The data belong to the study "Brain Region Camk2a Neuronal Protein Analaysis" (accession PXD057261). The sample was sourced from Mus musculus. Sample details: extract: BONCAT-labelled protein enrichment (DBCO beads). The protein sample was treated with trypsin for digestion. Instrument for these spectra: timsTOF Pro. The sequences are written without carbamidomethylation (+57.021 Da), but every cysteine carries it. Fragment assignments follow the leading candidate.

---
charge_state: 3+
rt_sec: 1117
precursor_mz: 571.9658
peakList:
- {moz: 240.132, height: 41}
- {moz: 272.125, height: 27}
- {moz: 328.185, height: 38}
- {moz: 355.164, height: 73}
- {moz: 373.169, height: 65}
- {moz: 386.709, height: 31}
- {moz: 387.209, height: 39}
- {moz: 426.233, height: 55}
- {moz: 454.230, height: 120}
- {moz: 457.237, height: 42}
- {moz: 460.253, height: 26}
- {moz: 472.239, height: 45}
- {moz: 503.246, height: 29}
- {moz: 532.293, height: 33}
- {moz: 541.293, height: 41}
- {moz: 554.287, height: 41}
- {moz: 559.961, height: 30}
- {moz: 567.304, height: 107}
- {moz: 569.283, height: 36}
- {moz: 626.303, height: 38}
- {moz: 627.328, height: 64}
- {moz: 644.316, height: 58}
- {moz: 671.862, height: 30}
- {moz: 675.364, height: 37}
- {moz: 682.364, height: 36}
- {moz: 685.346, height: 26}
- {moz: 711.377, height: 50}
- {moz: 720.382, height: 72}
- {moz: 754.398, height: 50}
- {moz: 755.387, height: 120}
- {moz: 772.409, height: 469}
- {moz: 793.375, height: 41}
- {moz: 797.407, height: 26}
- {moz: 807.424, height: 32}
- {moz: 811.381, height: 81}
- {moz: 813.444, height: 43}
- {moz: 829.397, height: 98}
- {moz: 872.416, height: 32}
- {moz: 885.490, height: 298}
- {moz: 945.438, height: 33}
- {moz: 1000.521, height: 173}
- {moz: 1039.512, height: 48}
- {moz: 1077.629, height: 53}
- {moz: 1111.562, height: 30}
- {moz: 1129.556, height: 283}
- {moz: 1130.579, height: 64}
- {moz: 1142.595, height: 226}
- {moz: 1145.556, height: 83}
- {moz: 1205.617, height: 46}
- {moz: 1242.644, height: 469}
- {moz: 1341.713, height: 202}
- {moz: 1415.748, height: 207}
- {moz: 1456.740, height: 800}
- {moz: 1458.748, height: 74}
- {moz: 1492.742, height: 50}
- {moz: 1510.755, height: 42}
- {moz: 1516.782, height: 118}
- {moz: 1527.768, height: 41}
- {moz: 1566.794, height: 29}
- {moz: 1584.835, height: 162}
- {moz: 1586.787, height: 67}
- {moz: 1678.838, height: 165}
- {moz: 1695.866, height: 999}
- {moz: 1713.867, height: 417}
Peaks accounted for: {"240.132": "b2-H2O", "328.185": "int DVL", "355.164": "b3-H2O", "373.169": "b3", "386.709": "y6 2+", "454.230": "b4-H2O", "472.239": "b4", "567.304": "b5-H2O", "569.283": "int PRWE", "626.303": "int PRWEG", "675.364": "y5", "682.364": "b11-H2O 2+", "754.398": "y6-H2O", "755.387": "y6-NH3", "772.409": "y6", "811.381": "b7-H2O", "829.397": "b7", "885.490": "y7", "1000.521": "y8", "1039.512": "b9", "1111.562": "y9-H2O", "1129.556": "y9", "1242.644": "y10", "1341.713": "y11", "1456.740": "y12", "1492.742": "b12-H2O", "1510.755": "b12", "1584.835": "y13", "1713.867": "prec"}
Leading candidate: EKDVLEDIPRWEGK, probability 99%
Chemical formula: C76H120N20O25
Calculated mass: 1712.8733 Da
Share of listed intensity explained: 59%
Source protein: Microtubule-associated protein 2 (Map2, P20357)
Protein's organism: Mus musculus
Neutral mass: 1712.876 Da
Stretches of unproven order: R10-E12, G13-K14